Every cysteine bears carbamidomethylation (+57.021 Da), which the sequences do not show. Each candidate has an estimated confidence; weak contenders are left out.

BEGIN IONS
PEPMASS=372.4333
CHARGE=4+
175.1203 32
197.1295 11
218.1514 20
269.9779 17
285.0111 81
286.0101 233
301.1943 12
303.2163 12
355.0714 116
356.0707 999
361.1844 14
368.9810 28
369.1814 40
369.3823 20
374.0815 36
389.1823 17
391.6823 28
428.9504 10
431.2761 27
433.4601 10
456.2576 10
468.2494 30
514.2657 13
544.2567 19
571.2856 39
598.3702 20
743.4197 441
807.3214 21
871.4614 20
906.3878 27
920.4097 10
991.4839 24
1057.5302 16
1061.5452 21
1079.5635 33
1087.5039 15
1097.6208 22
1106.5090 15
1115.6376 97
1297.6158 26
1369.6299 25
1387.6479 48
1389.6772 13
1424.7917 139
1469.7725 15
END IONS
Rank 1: VCHKDHEISYAK
P(correct): 0.90
Formula: C64H99N19O20S
Mass error: +0.4 ppm
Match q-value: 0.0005
Source protein: E3 ubiquitin-protein ligase UBR4 (UBR4, Q5T4S7)
Position in protein: 1697-1708
Species: Homo sapiens
Order not shown by the fragments: C2-H6, A11-K12
Labelled peaks: 218.1514 y2+ +AK; 468.2494 y4+ +SY; 1387.6479 y11+; 389.1823 b6++; 906.3878 b7+ +E; 1106.5090 b9+ +IS; 1369.6299 y11-H2O+

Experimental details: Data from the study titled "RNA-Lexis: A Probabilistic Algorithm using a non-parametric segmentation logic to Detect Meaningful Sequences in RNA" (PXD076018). Source organism: Homo sapiens. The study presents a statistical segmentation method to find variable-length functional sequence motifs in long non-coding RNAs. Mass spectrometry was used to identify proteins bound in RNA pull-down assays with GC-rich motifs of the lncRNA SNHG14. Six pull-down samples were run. Protein cleavage by trypsin. MS used: Orbitrap Exploris 480. Charge deconvolution was applied to those fragments whose charge was readable.